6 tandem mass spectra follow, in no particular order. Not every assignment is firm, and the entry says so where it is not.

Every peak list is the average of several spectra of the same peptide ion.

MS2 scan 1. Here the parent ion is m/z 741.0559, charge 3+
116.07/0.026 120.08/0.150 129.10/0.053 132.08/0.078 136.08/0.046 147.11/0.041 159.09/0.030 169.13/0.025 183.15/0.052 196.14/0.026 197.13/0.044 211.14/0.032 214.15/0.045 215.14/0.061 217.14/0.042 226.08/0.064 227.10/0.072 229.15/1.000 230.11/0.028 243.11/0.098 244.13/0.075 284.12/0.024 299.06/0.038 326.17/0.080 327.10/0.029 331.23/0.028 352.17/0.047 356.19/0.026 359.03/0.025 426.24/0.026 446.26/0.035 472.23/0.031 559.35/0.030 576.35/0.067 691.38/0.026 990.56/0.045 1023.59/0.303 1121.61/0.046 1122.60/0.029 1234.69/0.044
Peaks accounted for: [(147.11, "y1"), (576.35, "y5"), (691.38, "y6"), (990.56, "y9"), (1121.61, "y10"), (1234.69, "y11"), (243.11, "b2"), (356.19, "b3"), (129.10, "y1-H2O"), (226.08, "b2-NH3"), (120.08, "imm F"), (1122.60, "y10 iso1")]
Peptide call: NQLTSN[+0.9840]QSILMSLVDGPFKK 90%

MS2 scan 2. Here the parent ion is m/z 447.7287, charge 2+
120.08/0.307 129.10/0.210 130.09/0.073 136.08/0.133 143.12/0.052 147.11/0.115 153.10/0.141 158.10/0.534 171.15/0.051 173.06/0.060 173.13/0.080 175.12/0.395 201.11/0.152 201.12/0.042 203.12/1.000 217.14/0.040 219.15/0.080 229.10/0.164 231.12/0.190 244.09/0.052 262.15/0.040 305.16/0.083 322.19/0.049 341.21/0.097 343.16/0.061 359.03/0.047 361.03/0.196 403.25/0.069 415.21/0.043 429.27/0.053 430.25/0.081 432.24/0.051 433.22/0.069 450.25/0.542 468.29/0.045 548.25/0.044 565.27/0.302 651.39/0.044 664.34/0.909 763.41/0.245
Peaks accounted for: [(175.12, "y1"), (322.19, "y2"), (450.25, "y3"), (565.27, "y4"), (664.34, "y5"), (763.41, "y6"), (231.12, "b2"), (305.16, "y2-NH3"), (432.24, "y3-H2O"), (433.22, "y3-NH3"), (203.12, "a2"), (244.09, "internal DQ"), (343.16, "internal VDQ"), (120.08, "imm F")]
Peptide call: MVVDQFR 99%

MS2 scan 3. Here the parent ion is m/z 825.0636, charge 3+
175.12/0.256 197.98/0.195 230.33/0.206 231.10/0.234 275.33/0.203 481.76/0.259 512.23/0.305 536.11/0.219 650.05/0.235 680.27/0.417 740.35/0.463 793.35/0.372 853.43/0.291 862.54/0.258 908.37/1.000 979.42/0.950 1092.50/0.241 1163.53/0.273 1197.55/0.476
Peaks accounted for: [(175.12, "y1"), (680.27, "y5"), (793.35, "y6"), (908.37, "y7"), (979.42, "y8"), (1092.50, "y9"), (1163.53, "y10"), (512.23, "b5"), (740.35, "b7"), (853.43, "b8"), (1197.55, "b11"), (231.10, "internal TE")]
Peptide call: PADDIEVINTELALADLDTC[+57.0215]ER 99%

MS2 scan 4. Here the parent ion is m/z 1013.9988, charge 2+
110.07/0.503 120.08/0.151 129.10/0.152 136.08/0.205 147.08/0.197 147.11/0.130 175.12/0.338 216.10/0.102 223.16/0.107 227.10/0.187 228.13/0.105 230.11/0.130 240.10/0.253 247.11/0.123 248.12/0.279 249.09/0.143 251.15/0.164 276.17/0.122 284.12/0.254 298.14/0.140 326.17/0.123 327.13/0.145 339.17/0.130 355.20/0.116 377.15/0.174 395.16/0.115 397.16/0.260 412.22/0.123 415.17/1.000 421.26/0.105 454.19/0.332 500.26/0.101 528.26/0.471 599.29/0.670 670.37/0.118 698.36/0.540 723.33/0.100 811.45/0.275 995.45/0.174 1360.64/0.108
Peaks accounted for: [(147.08, "y1"), (248.12, "y2"), (395.16, "y3"), (415.17, "b3"), (528.26, "b4"), (599.29, "b5"), (698.36, "b6"), (811.45, "b7"), (230.11, "y2-H2O"), (377.15, "y3-H2O"), (397.16, "b3-H2O"), (500.26, "a4"), (670.37, "a6"), (223.16, "internal HI-CO"), (227.10, "internal PE"), (228.13, "internal GIG"), (247.11, "internal VM[+15.9949]"), (249.09, "internal M[+15.9949]T"), (251.15, "internal HI"), (284.12, "internal GPE"), (326.17, "internal PEV"), (327.13, "internal PGDG"), (421.26, "internal HIAV"), (110.07, "imm H"), (136.08, "imm Y")]
Peptide call: NYHIAVLPGDGIGPEVM[+15.9949]TQ 90%

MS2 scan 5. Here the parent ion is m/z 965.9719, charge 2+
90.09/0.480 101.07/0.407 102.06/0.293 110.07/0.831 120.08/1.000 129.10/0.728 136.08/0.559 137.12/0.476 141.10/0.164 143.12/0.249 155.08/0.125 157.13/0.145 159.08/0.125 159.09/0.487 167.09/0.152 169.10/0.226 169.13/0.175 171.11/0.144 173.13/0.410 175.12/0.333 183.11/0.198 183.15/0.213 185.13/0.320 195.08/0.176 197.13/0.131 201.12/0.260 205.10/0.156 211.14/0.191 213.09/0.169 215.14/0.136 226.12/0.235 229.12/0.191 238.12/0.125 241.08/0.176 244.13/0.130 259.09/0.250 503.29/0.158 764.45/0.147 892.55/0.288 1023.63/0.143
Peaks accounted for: [(764.45, "y7"), (892.55, "y8"), (129.10, "y1-H2O"), (101.07, "imm Q"), (102.06, "imm E"), (110.07, "imm H"), (136.08, "imm Y")]
Peptide call: NSSTQYEGGN[+0.9840]KGHRPAVK 40%; else N[+0.9840]SSTQYEGGNKGHRPAVK 20%
The peaks do not settle the modification site.

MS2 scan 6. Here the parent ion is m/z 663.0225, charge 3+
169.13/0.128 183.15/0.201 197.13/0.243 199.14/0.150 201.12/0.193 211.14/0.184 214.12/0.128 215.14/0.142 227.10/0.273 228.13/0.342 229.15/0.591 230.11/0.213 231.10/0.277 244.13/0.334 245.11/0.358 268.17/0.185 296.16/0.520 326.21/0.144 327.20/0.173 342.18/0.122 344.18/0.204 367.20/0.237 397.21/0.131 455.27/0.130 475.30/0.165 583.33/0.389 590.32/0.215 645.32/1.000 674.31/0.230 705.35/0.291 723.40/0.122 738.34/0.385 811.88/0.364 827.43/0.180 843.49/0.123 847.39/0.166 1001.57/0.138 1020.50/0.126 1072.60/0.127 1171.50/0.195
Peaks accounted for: [(843.49, "y8"), (1001.57, "y10"), (1072.60, "y11"), (674.31, "b6")]
Peptide call: MTELAQLQASAEQAAALLK 60%

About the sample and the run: The origin of the sample is Escherichia coli. Fragmentation | HCD.